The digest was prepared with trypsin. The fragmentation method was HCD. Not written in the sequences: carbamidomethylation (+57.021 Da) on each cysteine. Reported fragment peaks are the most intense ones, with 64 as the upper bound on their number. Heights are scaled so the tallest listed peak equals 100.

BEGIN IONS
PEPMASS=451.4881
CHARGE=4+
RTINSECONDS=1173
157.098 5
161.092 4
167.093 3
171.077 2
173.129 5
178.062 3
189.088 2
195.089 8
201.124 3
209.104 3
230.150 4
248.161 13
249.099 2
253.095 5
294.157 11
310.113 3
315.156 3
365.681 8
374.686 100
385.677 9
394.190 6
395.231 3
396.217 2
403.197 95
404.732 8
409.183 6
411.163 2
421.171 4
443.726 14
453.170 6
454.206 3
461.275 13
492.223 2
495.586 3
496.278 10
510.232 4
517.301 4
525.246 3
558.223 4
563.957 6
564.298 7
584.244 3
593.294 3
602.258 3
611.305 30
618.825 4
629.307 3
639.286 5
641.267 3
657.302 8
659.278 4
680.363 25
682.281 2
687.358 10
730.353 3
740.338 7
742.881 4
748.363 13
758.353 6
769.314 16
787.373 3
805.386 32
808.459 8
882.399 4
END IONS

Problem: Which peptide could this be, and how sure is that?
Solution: ISTQHAEDIKYEQLK 0.99

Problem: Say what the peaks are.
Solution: {"y5": 680.363, "y7²⁺": 461.275, "y11²⁺": 687.358, "y6²⁺": 404.732, "y6": 808.459, "y14³⁺": 563.957, "a2": 173.129, "y12-NH3²⁺": 742.881, "b8": 882.399, "y10²⁺": 618.825, "y4": 517.301, "b2": 201.124, "y6-NH3²⁺": 396.217}

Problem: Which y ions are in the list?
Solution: y4, y5, y6, y7, y10, y11 and y14.